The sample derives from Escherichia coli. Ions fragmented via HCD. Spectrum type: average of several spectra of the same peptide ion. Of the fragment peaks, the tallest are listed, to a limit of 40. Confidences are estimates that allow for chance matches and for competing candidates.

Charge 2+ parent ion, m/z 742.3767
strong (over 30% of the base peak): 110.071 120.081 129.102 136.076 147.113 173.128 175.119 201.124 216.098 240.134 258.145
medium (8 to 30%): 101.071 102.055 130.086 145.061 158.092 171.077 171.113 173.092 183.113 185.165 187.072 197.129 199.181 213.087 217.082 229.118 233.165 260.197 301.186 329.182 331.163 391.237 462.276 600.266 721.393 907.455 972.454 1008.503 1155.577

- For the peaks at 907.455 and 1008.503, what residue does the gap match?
  The separation is 101.048, consistent with threonine (T) at residue mass 101.048.

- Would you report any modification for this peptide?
  No, none.

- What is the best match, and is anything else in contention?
  LSGAFTGETSAAMLK (0.99)

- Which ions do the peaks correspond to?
  E immonium 102.055
F immonium 120.081
y1-H2O 129.102
y1-NH3 130.086
internal-SG 145.061
y1 147.113
a2 173.128
b2-H2O 183.113
internal-GE 187.072
b2 201.124
internal-SGA 216.098
b3-H2O 240.134
b3 258.145
y2 260.197
a4 301.186
b4 329.182
internal-TSAA 331.163
y3 391.237
y4 462.276
y7 721.393
y9 907.455
y10 1008.503
y11 1155.577